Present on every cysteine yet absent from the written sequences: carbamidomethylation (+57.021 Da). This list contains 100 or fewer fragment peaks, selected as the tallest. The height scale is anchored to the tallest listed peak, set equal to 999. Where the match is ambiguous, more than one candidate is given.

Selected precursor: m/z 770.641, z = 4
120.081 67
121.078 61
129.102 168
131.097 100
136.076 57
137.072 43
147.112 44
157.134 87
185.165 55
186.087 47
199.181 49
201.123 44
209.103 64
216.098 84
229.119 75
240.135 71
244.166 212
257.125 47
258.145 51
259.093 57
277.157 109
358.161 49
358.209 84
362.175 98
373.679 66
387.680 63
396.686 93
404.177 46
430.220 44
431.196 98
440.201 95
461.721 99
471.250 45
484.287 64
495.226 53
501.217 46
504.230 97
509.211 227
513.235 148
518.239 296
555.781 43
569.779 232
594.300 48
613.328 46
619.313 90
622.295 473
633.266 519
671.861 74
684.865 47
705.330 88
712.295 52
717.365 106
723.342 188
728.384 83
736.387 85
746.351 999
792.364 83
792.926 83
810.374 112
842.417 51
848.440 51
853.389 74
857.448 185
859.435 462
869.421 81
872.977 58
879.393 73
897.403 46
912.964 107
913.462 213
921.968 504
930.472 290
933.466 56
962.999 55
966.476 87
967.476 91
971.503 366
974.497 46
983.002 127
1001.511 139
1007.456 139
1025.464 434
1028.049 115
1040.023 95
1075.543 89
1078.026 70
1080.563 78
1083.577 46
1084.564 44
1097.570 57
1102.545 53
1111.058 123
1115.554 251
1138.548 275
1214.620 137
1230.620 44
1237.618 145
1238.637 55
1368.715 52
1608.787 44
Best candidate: AHDNAITSSQLVEEIEKVNAAILDCNPK
Match confidence: confident, 99%
Modifications: only the fixed ones
Calculated monoisotopic mass: 3078.5292 Da
Precursor neutral mass: 3078.535 Da
Stretches of unproven order: A1-H2, D3-A5
Fragment assignments:
y1: 147.112
y2: 244.166
y3: 358.209
y4: 518.239
y5: 633.266
y6: 746.351
y6 2+: 373.679
y7: 859.435
y7 2+: 430.220
y8: 930.472
y9: 1001.511
y10: 1115.554
y11: 1214.620
y12 2+: 671.861
y13 2+: 736.387
y14 2+: 792.926
y15 2+: 857.448
y16 2+: 921.968
y17 2+: 971.503
y18 2+: 1028.049
y19 3+: 728.384
b2: 209.103
b5: 509.211
b6: 622.295
b7: 723.342
b7 2+: 362.175
b8: 810.374
b9: 897.403
b10: 1025.464
b10 2+: 513.235
b11: 1138.548
b11 2+: 569.779
b12: 1237.618
b12 2+: 619.313
b15: 1608.787
b16 2+: 869.421
b17 2+: 933.466
b18 2+: 983.002
b19 2+: 1040.023
b20 2+: 1075.543
b20 3+: 717.365
b21 2+: 1111.058
y1-H2O: 129.102
y4-NH3: 501.217
y15-H2O 2+: 848.440
y16-H2O 2+: 912.964
b7-H2O: 705.330
b8-H2O: 792.364
b8-H2O 2+: 396.686
b9-H2O: 879.393
b9-H2O 2+: 440.201
b10-H2O: 1007.456
b10-H2O 2+: 504.230
b21-NH3 2+: 1102.545
a6: 594.300
internal NA: 186.087
internal VE-CO: 201.123
internal SQ: 216.098
internal VE: 229.119
internal EK-H2O: 240.135
internal NAA: 257.125
internal EK: 258.145
internal EE: 259.093
internal VEE: 358.161
internal TSSQ: 404.177
internal LVEE: 471.250
y16-H2O 2+ M+1: 913.462
b12 M+1: 1238.637

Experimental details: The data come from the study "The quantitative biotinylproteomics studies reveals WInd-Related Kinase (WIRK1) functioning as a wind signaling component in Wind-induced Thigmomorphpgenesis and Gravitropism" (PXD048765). The biological material was derived from Arabidopsis thaliana. Experimental condition: material: aerial parts; treatment: wind 4 m/s for 5 min; genotype: MKK1-TurboID transgenic. Instrument = Orbitrap Fusion Lumos.